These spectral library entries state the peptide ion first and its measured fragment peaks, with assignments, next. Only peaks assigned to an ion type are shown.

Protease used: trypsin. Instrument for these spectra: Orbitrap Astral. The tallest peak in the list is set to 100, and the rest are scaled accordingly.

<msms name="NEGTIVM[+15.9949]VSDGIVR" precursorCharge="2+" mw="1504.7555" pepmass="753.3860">
<mzs>159.076 175.119 216.097 226.081 227.066 244.092 274.186 301.114 384.150 385.137 402.161 444.293 496.263 497.234 559.320 646.350 744.377 745.419 828.455 892.453 927.524 991.522 1040.609 1104.607 1198.681 1262.675</mzs>
<intensities>13 20 33 21 10 89 12 42 67 19 48 47 10 25 13 64 12 54 61 100 49 99 28 41 25 21</intensities>
<ion>"int GT" "y1+" "a2+" "b2-H2O+" "b2-NH3+" "b2+" "y2+" "b3+" "b4-H2O+" "b4-NH3+" "b4+" "y4+" "y9++" "b5-H2O+" "y5+" "y6+" "parent-H2O++" "y7+" "y8-CH4SO+" "y8+" "y9-CH4SO+" "y9+" "y10-CH4SO+" "y10+" "y12-CH4SO+" "y12+"</ion>
</msms>
Assignment confidence: 0.99

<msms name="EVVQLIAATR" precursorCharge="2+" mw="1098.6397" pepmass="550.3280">
<mzs>201.123 211.107 228.134 229.118 418.240 531.325 644.407 772.467 871.536</mzs>
<intensities>82 37 50 80 49 100 94 72 56</intensities>
<ion>"a2+" "b2-H2O+" "int VQ" "b2+" "y4+" "y5+" "y6+" "y7+" "y8+"</ion>
</msms>
Assignment confidence: 0.99

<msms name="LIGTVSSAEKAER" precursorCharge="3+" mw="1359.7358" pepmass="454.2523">
<mzs>175.119 199.180 227.175 395.705 430.216 439.221 488.756 558.784 567.790 624.335 632.334 790.405 877.436</mzs>
<intensities>10 21 5 2 2 4 5 11 100 4 3 7 10</intensities>
<ion>"y1+" "a2+" "b2+" "y7++" "y8-H2O++" "y8++" "y9++" "y11-H2O++" "y11++" "y12++" "y5+" "y7+" "y8+"</ion>
</msms>
Assignment confidence: 0.99